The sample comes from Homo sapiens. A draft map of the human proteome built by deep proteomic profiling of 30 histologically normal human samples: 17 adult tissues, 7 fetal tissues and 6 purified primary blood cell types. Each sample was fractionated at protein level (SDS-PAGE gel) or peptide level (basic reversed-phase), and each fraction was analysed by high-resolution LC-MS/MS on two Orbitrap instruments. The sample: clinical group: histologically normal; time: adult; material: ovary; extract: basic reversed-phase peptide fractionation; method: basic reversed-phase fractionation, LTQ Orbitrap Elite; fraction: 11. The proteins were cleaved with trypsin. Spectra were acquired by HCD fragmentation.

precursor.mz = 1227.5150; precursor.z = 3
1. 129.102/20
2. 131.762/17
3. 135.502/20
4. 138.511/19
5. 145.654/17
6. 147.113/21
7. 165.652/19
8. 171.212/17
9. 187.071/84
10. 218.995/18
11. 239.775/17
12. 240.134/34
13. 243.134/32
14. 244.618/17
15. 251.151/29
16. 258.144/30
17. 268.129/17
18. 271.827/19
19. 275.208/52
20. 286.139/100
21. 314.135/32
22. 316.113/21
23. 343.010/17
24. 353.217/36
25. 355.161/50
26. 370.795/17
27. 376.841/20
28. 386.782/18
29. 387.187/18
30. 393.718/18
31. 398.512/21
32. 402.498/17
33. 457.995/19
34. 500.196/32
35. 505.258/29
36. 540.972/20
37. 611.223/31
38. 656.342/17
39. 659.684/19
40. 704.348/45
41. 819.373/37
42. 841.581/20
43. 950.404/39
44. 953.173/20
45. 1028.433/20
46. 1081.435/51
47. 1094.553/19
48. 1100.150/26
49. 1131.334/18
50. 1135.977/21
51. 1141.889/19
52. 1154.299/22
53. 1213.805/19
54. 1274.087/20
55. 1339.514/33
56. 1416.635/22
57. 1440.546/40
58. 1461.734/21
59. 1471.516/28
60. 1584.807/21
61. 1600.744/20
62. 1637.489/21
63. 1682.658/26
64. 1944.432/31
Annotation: 147.113 y1+ +K; 275.208 y2+ +K; 505.258 y4+ +N[Deamidated]D; 704.348 y6+ +QA; 819.373 y7+ +D; 187.071 b2+ +EG; 286.139 b3+ +V; 129.102 y1-H2O+; 244.618 y4-NH3++; 268.129 b3-H2O+; 258.144 a3+; 314.135 internal-PDT; 355.161 internal-PQE; 500.196 internal-PDTDA
Leading candidate: EGVIEPDTDAPQEMGDENAEITEEMMDQAN[Deamidated]DKK
Posterior probability: 0.55
Next best: other (confidence 0.45)
Neutral mass: 3679.523 Da